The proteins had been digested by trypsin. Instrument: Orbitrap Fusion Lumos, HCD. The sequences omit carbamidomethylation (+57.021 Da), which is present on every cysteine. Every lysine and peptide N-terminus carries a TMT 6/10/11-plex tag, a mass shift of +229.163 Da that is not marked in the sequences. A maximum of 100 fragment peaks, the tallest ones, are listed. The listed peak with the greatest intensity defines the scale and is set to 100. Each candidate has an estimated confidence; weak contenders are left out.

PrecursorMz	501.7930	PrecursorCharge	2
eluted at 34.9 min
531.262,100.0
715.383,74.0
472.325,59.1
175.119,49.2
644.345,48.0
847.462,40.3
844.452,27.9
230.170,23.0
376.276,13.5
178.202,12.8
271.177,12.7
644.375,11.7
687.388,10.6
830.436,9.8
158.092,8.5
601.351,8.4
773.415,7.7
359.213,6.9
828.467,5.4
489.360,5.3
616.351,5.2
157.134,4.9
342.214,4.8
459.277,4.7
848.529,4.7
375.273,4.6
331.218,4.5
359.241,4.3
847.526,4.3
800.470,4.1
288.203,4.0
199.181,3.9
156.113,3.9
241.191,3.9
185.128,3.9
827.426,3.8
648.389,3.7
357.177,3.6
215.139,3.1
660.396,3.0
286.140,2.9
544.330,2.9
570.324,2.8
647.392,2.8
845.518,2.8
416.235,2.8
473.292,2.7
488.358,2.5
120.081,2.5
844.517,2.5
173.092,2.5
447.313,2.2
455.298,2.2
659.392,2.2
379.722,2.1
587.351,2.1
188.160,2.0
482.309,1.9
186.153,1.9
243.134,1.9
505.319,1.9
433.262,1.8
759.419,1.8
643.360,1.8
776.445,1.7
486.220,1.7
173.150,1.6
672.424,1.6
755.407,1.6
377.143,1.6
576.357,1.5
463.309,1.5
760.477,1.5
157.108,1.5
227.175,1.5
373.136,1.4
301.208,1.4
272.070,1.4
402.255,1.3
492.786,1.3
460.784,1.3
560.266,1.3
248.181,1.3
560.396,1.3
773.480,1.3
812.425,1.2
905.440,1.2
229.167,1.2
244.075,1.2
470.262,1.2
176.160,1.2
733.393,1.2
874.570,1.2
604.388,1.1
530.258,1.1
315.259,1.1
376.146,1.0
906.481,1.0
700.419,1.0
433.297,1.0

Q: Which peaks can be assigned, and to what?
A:
mz,ion
175.119,y1
288.203,y2
359.241,y3
472.325,y4
587.351,y5
644.375,y6
359.213,b1
416.235,b2
531.262,b3
644.345,b4
715.383,b5
828.467,b6
157.108,y1-H2O
158.092,y1-NH3
271.177,y2-NH3
342.214,y3-NH3
455.298,y4-NH3
570.324,y5-NH3
331.218,a1
616.351,a4
687.388,a5
800.470,a6
492.786,precursor-H2O++
157.134,int. IA-CO
185.128,int. IA
286.140,int. GDI
357.177,int. GDIA
230.170,tag ion

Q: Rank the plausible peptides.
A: EGDIAIR
Confidence in the match: confident, 99%
Alternative assignments: -